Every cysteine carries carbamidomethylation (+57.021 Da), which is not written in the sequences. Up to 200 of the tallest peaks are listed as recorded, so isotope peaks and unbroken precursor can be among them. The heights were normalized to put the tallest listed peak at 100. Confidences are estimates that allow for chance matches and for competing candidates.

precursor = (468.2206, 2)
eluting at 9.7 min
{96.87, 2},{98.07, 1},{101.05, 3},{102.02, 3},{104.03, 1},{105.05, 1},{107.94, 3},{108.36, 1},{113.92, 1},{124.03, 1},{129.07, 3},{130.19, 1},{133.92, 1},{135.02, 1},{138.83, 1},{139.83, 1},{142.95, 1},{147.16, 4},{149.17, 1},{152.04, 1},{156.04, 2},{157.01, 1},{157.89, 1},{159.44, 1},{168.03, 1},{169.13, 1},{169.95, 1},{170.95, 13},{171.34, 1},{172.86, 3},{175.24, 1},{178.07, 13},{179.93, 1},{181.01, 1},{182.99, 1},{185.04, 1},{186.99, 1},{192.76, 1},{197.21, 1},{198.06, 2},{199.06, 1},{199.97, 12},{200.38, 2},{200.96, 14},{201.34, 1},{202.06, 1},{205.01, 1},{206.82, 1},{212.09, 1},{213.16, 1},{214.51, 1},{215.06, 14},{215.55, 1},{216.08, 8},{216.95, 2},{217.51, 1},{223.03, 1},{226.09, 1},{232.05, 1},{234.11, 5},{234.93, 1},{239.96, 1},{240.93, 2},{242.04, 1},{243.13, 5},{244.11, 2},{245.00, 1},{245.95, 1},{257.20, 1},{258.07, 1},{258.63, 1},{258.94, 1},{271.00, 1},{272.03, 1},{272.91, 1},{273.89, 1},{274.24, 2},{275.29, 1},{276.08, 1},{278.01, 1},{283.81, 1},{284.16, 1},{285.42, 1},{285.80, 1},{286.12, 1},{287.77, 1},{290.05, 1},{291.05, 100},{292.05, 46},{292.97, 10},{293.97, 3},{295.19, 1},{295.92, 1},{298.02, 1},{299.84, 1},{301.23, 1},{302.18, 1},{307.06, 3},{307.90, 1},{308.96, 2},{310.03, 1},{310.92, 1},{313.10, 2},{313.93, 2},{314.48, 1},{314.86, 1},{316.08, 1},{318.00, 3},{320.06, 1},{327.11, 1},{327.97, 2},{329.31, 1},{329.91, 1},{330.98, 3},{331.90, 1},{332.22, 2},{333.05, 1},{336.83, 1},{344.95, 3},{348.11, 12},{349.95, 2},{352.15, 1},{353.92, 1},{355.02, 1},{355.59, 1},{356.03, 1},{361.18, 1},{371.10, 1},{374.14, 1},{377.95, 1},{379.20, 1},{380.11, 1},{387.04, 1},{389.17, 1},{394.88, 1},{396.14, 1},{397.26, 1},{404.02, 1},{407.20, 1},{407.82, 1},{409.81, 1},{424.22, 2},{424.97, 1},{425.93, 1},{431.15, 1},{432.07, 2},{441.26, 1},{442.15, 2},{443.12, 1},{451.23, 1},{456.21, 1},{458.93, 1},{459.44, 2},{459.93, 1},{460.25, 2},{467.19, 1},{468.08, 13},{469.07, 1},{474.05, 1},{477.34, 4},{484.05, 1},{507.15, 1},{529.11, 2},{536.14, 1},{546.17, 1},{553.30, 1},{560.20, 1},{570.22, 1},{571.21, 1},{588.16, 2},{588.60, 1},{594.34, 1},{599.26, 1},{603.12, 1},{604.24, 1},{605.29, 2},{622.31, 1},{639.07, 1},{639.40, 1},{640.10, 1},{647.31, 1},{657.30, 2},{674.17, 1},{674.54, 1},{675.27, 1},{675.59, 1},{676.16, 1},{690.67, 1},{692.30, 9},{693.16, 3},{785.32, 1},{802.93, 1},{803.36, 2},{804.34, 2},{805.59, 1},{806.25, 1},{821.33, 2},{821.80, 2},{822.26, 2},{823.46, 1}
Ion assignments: 147.16 y1 +K | 234.11 y2 +S | 348.11 y3 +N | 477.34 y4 +E | 243.13 b2 +IE | 129.07 y1-H2O | 804.34 y7-H2O | 442.15 b4-NH3 | 215.06 a2 | 443.12 b4-NH3 isotope
Candidates, best first: {"IESQ(+0.98)ENSK": "toss-up, 45%", "IESQENSK via the M+1 peak": "long shot, 5%"}
Observed mass: 934.427 Da

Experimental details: The proteins had been digested by trypsin. Peptide fragmentation: HCD. Expect fragment mass errors of up to 0.5 m/z.